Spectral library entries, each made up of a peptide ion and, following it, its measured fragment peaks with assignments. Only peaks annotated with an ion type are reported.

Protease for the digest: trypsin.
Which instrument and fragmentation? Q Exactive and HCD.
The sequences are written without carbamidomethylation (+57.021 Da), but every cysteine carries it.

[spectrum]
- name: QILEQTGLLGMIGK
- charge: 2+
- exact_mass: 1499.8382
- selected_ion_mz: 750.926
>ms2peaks
	104.053, 84 Imm-M
	129.102, 350 y_1-H2O
	130.087, 142 y_1-NH3
	147.113, 188 y_1
	186.124, 131 y_2-H2O
	199.181, 102 internal IL-CO
	204.134, 536 y_2
	214.155, 1000 a_2
	215.139, 127 internal LE-CO
	224.139, 257 b_2-H2O
	225.123, 81 b_2-NH3
	227.175, 56 internal IL
	240.097, 72 internal EQ-H2O
	242.150, 364 b_2
	243.133, 199 internal LE
	258.108, 88 internal EQ
	302.154, 77 internal LGM
	317.219, 297 y_3
	337.224, 88 b_3-H2O
	338.207, 175 b_3-NH3
	355.235, 86 b_3
	371.194, 69 internal LEQ
	448.258, 105 y_4
	466.270, 51 b_4-H2O
	500.284, 65 y_10-H2O++
	505.281, 425 y_5
	618.367, 265 y_6
	731.442, 52 y_7
	741.917, 72 p-H2O++
	788.472, 271 y_8
	889.516, 229 y_9
	1000.545, 129 y_10-NH3
	1017.569, 114 y_10
	1035.584, 146 b_10-H2O
	1146.627, 156 y_11
	1166.633, 67 b_11-H2O
	1259.705, 231 y_12
P(correct): 0.99

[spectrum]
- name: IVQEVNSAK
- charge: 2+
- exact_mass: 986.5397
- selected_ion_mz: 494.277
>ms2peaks
	72.081, 364 Imm-V
	84.045, 82 Imm-E-H2O
	84.081, 218 Imm-K-NH3
	86.097, 1000 Imm-L/I
	101.071, 94 Imm-Q
	102.055, 32 Imm-E
	129.102, 190 y_1-H2O
	130.086, 67 y_1-NH3
	147.113, 87 y_1
	185.165, 468 a_2
	202.080, 35 internal NS
	213.159, 113 b_2
	218.150, 48 y_2
	228.133, 38 internal VQ
	305.180, 58 y_3
	357.173, 45 internal VQE
	379.196, 74 y_7-H2O++
	419.224, 157 y_4
	518.292, 76 y_5
	647.331, 94 y_6
	757.377, 65 y_7-H2O
	758.365, 102 y_7-NH3
	775.392, 108 y_7
P(correct): 0.99

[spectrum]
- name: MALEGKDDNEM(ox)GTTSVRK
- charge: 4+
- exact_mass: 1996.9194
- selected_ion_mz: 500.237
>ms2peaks
	141.066, 61 internal GT-H2O
	147.113, 139 y_1
	157.133, 731 internal AL-CO
	159.076, 55 internal GT
	175.090, 1000 a_2
	185.128, 252 internal AL
	186.124, 206 internal GK
	203.085, 576 b_2
	215.139, 462 internal LE-CO
	243.134, 198 internal LE
	295.685, 71 y_5++
	303.215, 107 y_2
	316.169, 71 b_3
	402.283, 147 y_3
	416.180, 81 internal GKDD
	489.314, 510 y_4
	590.360, 761 y_5
	691.409, 197 y_6
	730.422, 113 y_7-H2O
	745.369, 174 y_14-CH4SO++
	748.431, 650 y_7
	777.365, 116 y_14++
	831.467, 197 y_8-CH4SO
	833.379, 111 y_15-NH3++
	841.885, 122 y_15++
	1304.602, 61 y_12-CH4SO
P(correct): 0.99

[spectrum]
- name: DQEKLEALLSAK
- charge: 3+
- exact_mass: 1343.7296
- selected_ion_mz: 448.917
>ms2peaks
	102.055, 174 Imm-E
	129.102, 1000 y_1-H2O
	130.086, 239 y_1-NH3
	147.113, 431 y_1
	200.138, 74 y_2-H2O
	201.124, 105 y_2-NH3
	218.150, 219 y_2
	227.066, 83 b_2-NH3
	244.093, 172 b_2
	305.182, 498 y_3
	314.170, 63 internal LEA
	400.254, 66 y_4-H2O
	418.264, 429 y_4
	531.350, 114 y_5
	602.382, 128 y_6
	614.316, 67 b_5
	713.415, 81 y_7-H2O
	731.423, 125 y_7
	844.509, 124 y_8
P(correct): 0.99

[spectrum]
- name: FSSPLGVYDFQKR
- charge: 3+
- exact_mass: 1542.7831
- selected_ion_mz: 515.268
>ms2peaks
	120.081, 1000 Imm-F
	129.102, 280 internal GV-CO
	136.076, 181 Imm-Y
	157.097, 134 internal GV
	158.092, 35 y_1-NH3
	175.119, 166 y_1
	183.149, 210 internal PL-CO
	185.092, 69 internal SP
	207.113, 174 a_2
	211.144, 72 internal PL
	217.098, 152 b_2-H2O
	235.108, 61 b_2
	268.165, 77 internal PLG
	286.186, 41 y_2-NH3
	428.716, 91 y_6++
	431.274, 37 y_3
	506.763, 51 y_8++
	507.268, 51 y_8++ isotope
	578.339, 197 y_4
	611.834, 59 y_10++
	693.367, 133 y_5
	856.428, 294 y_6
	995.492, 36 y_8-NH3
	1012.523, 288 y_8
	1125.585, 95 y_9
P(correct): 0.99